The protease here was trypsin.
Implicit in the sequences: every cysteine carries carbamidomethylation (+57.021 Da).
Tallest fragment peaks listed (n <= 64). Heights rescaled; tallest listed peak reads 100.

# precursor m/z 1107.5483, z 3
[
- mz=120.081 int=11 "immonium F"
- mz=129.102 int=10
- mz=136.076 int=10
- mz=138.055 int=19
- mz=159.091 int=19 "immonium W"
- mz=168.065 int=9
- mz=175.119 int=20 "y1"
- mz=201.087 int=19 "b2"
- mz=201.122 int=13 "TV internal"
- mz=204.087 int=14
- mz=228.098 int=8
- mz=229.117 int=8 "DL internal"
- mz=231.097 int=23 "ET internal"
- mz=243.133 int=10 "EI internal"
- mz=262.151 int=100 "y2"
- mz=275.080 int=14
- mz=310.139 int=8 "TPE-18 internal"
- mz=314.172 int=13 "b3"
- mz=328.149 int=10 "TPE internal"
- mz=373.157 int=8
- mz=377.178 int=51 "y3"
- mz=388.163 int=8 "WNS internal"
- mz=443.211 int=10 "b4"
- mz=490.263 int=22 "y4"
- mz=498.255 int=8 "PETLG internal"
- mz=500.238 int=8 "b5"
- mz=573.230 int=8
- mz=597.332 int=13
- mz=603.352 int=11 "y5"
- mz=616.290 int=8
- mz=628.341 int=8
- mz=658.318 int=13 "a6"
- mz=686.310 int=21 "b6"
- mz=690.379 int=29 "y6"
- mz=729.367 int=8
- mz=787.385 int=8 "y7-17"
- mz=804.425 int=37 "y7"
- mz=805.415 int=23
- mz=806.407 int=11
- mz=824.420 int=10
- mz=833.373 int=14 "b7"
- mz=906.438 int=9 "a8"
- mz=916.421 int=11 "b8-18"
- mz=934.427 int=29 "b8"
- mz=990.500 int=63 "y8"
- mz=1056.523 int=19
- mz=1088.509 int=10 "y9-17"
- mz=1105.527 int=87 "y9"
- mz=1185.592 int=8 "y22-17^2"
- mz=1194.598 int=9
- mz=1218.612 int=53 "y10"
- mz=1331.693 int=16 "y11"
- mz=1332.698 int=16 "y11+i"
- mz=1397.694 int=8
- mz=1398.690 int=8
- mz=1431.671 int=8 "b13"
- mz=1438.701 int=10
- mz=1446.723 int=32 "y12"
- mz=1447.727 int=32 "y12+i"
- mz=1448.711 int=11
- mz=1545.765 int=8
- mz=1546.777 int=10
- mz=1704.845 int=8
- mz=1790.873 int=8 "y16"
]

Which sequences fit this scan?
AEIEGWFTPETLGVSGTVDLLDWNSLIDSR (99%)

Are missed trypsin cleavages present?
Missed cleavages: none.

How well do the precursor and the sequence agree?
The expected m/z is 1107.5489, making the error -0.5 ppm.